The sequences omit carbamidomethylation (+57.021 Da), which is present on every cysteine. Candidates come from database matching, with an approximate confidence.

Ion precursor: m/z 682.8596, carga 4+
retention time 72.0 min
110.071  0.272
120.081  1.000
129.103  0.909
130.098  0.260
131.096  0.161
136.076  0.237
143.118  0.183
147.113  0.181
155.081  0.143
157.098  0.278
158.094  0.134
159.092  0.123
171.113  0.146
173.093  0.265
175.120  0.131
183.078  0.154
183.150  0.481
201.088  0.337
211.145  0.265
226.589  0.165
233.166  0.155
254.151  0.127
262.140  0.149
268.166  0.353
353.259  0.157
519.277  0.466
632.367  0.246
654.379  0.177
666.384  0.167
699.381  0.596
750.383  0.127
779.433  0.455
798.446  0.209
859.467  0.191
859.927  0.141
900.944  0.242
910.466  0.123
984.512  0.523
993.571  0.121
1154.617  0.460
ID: EAVAEYIAHPAHVEFATIFLGSLDK, 90%
Formula: C127H190N30O37
Precursor error: +6.8 ppm
Backbone bonds with an ion: 7 of 24
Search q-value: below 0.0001
Neutral mass: 2727.409 Da
Order not shown by the fragments: E1-A2, V3-A16, T17-I18, G21-L23
Interpreted peaks: 120.081 immonium F | 129.103 y1-H2O | 519.277 y5 | 779.433 y7 | 201.088 b2 | 110.071 immonium H | 173.093 a2 | 632.367 y6 | 136.076 immonium Y | 147.113 y1 | 183.078 b2-H2O | 262.140 y2 | 993.571 y9

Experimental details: The analysed material came from Arabidopsis thaliana. Sample details: strain: Col-0; genotype: wild type; treatment: 15N metabolic labelling. Peptides were generated by digestion with trypsin. The peptide ions were fragmented by HCD; the mass spectrometer was Orbitrap Exploris 240.